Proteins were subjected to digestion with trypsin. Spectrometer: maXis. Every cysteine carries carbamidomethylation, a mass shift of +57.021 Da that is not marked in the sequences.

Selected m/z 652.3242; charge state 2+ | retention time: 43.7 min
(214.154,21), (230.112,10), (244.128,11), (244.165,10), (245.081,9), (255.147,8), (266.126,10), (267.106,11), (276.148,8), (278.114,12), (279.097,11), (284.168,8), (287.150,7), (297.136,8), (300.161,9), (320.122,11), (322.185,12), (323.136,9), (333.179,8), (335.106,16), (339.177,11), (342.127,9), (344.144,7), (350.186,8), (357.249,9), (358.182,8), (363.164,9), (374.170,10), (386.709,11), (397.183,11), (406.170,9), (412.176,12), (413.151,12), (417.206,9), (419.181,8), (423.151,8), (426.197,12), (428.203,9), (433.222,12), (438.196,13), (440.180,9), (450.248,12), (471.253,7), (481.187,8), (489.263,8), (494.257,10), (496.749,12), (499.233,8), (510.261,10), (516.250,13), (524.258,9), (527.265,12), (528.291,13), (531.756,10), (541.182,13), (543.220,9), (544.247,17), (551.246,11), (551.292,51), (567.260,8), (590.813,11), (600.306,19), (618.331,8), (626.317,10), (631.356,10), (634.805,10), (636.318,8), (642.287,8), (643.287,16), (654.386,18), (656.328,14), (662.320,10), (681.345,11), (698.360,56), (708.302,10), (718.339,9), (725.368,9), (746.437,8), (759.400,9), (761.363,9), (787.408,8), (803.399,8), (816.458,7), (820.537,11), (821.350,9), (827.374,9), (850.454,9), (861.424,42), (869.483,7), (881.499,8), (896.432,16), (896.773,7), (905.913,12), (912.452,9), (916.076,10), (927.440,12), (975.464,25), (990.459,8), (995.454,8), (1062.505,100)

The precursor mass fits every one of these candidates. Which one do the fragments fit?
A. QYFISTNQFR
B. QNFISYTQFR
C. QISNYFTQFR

C, which is QISNYFTQFR. Count of matched b and y ions: 3 for A, 3 for B and 8 for C.

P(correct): 0.99
Fragment annotation:
- 214.154: a2+
- 322.185: y2+
- 426.197: b4-NH3+
- 433.222: y3-NH3+
- 450.248: y3+
- 531.756: y8++
- 551.292: y4+
- 681.345: y5-NH3+
- 698.360: y5+
- 861.424: y6+
- 975.464: y7+
- 1062.505: y8+